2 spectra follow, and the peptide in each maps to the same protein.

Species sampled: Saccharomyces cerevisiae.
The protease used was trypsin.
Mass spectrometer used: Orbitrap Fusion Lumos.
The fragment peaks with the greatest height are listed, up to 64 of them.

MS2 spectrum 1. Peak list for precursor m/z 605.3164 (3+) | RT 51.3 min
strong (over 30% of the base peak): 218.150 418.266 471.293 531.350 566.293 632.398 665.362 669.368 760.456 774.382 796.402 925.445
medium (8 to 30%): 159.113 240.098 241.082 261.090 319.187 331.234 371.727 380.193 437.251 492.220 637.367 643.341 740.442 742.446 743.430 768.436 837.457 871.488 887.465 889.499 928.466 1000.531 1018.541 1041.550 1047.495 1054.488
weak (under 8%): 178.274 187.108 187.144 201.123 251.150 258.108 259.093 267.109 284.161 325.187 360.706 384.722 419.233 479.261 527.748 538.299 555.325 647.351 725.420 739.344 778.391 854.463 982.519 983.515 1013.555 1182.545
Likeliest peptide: SVLHEVMEQ(deam)QTISIAK
Chance of being right: 0.99
Assigned peaks:
b6: 665.362
y6: 632.398
y4: 418.266
b7: 796.402
b5: 566.293
b8: 925.445
y7: 760.456
y5: 531.350
y2: 218.150
y7-NH3: 743.430
b9: 1054.488
a2: 159.113
y8: 889.499
b4: 437.251
y8-H2O: 871.488
y9: 1018.541
y7-H2O: 742.446
a6: 637.367
y7-H2O 2+: 371.727
y3: 331.234
int. LHE: 380.193
y9-H2O: 1000.531
int. EQ(deam)-H2O: 241.082
int. ME: 261.090
b6-H2O: 647.351
int. VLHE: 479.261
int. LH: 251.150
b2: 187.108
int. EQ(deam): 259.093
int. Q(deam)Q: 258.108
y2-NH3: 201.123
int. HE: 267.109
a5: 538.299
b7-H2O: 778.391
b10: 1182.545
b9 2+: 527.748

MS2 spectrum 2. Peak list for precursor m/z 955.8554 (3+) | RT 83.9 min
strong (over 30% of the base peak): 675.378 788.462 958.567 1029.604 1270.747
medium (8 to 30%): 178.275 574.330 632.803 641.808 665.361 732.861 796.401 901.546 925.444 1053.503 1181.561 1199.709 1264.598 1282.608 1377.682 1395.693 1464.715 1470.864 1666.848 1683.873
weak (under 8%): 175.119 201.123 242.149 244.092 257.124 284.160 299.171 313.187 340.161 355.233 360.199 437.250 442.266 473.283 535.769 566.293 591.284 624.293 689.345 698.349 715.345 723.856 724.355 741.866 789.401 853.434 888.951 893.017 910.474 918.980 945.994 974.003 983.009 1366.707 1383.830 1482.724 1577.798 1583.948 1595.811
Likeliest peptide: SVLHEVMEQQTISIAK(ac)AGIITTLNAR
Chance of being right: 0.90
Assigned peaks:
y9: 958.567
y10: 1029.604
y7: 788.462
y12: 1270.747
y6: 675.378
y11: 1199.709
y8: 901.546
b11-H2O 2+: 632.803
y14: 1470.864
b9: 1053.503
b12-H2O: 1377.682
b10: 1181.561
b8: 925.444
y5: 574.330
b13-H2O 2+: 732.861
b6: 665.361
b11-H2O: 1264.598
b15: 1666.848
b12: 1395.693
b11 2+: 641.808
b7: 796.401
b11: 1282.608
b13-H2O: 1464.715
y3: 360.199
b14-H2O: 1577.798
int. AK(ac): 242.149
b5: 566.293
y13: 1383.830
y4: 473.283
b12-H2O 2+: 689.345
b13 2+: 741.866
b13: 1482.724
y1: 175.119
int. SIAK(ac): 442.266
int. IAK(ac): 355.233
b10 2+: 591.284
b12 2+: 698.349
b14-H2O 2+: 789.401
b18-H2O 2+: 974.003
int. QQ: 257.124
b18 2+: 983.009
int. AK(ac)A: 313.187
b4: 437.250
b16-NH3 2+: 910.474
b14: 1595.811
int. IS: 201.123
int. K(ac)AG: 299.171
y15: 1583.948
b16 2+: 918.980

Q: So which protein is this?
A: DNA replication licensing factor MCM4 (MCM4, P30665).

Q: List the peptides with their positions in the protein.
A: SVLHEVMEQQTISIAK (643-658), SVLHEVMEQQTISIAKAGIITTLNAR (643-668).

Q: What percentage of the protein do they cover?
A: 26 of its 933 residues (3%).